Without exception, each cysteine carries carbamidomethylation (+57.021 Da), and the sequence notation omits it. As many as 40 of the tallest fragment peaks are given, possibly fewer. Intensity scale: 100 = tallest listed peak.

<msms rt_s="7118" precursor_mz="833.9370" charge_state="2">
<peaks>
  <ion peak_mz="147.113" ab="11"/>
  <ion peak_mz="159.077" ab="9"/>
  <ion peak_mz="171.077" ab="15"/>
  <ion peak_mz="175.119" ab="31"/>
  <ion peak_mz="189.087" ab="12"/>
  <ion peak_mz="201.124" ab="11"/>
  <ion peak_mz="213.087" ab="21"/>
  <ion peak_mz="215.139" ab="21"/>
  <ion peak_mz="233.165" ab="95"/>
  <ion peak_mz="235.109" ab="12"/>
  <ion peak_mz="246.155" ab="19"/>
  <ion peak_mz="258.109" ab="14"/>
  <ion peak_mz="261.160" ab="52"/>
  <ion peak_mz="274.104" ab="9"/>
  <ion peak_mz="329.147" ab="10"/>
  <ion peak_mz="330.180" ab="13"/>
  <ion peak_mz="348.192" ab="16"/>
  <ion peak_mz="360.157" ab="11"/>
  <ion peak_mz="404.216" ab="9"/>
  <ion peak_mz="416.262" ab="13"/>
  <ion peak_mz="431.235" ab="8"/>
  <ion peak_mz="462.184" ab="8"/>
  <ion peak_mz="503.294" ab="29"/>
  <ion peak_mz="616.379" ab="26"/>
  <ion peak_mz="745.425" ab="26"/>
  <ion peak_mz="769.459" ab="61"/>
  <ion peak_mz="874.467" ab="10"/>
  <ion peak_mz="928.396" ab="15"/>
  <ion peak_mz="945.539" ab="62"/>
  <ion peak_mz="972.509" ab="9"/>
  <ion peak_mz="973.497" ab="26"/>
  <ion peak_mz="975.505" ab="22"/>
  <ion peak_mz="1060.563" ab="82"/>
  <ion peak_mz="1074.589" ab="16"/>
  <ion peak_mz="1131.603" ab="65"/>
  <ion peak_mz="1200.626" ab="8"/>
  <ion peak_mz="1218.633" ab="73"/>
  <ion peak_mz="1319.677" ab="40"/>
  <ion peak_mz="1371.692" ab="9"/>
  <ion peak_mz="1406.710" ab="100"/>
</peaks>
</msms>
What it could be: {"IFSTSADLSELSAVAR": "99%"}
Mods: none | Elemental formula: C72H119N19O26 | Monoisotopic mass: 1665.8574 Da | Mass error: +1.2 ppm | Intensity explained: 74% | Cleavages seen: 12 of 15 | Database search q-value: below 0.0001 | Protein match: Protein Z-dependent protease inhibitor (Serpina10, Q62975) | Residues the ladder does not order: I1-F2, L8-S9, A13-V14
Peak identities:
mz,ion
175.119,y1 +R
246.155,y2 +A
416.262,y4 +AV
503.294,y5 +S
616.379,y6 +L
745.425,y7 +E
945.539,y9 +LS
1060.563,y10 +D
1131.603,y11 +A
1218.633,y12 +S
1319.677,y13 +T
1406.710,y14 +S
261.160,b2 +IF
348.192,b3 +S
1200.626,y12-H2O
330.180,b3-H2O
233.165,a2
159.077,internal-SA
171.077,internal-ST-H2O
189.087,internal-ST
201.124,internal-LS
235.109,internal-FS
274.104,internal-SAD

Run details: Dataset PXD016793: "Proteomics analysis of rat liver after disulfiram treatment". The sample was taken from Rattus norvegicus. Recorded for this sample: strain: Sprague-Dawley; material: liver; treatment: disulfiram; dose: 100 mg/kg body weight; medium: standard diet; time: 12 weeks. Digest: trypsin. Setup: Q Exactive, HCD.